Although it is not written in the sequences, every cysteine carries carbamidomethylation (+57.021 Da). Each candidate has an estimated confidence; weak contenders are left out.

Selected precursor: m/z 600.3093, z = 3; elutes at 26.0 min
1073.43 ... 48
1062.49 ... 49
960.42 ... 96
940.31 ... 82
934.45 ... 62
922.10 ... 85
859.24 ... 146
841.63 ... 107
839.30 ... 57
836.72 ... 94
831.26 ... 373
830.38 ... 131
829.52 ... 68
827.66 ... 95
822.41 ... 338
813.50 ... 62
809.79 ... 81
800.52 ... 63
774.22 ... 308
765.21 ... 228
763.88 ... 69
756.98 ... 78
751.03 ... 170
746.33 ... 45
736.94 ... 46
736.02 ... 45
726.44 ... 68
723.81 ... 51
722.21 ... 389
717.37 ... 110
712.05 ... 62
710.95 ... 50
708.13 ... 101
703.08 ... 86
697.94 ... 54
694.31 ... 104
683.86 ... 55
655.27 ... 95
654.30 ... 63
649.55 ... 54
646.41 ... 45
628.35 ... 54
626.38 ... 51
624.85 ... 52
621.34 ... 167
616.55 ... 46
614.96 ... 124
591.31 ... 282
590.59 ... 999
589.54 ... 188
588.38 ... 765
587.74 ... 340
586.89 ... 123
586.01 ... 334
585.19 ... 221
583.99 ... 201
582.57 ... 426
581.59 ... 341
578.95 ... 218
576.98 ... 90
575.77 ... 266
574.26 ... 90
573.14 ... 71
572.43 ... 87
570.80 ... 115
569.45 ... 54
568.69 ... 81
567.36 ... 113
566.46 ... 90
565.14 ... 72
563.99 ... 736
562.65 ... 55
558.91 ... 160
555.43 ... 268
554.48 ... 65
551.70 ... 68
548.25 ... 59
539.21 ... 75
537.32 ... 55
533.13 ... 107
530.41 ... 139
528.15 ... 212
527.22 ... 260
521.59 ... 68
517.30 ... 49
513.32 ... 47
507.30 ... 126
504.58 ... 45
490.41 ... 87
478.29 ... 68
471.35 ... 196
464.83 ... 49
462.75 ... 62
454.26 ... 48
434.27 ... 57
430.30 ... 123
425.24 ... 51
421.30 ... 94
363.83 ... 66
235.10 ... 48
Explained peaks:
b2-NH3 235.10
y7 2+ 430.30
y4 507.30
b9-H2O 2+ 530.41
y9 2+ 537.32
b9 2+ 539.21
y10 2+ 587.74
y5 621.34
b12 2+ 710.95
y12 2+ 717.37
y6 722.21
b6 726.44
y13 2+ 774.22
b14 2+ 809.79
y14 2+ 831.26
b7 839.30
b8 940.31
y8 960.42
Peptide candidates: {"HNNCVTLTHTNQVVR[Label:13C(6)]": "99%"}
Calculated monoisotopic mass: 1797.9000 Da
Precursor error: +3.4 ppm
Backbone bonds with an ion: 12 of 14
From protein: von Willebrand factor A domain-containing protein 8 (Vwa8, Q8CC88)
Location: 1412-1426
Order not shown by the fragments: C4-V5

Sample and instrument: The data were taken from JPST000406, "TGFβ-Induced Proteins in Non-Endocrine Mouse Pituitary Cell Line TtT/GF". Sample: Mus musculus. Sample details: strain: TtT/GF; material: cultured cells; silac mix: vehicle (light) and SB431542 TGFβ receptor I inhibitor (heavy); fraction: fraction 22. Proteins were subjected to digestion with trypsin. Instrument for these spectra: LTQ Orbitrap. Expect fragment mass errors of up to 0.5 m/z.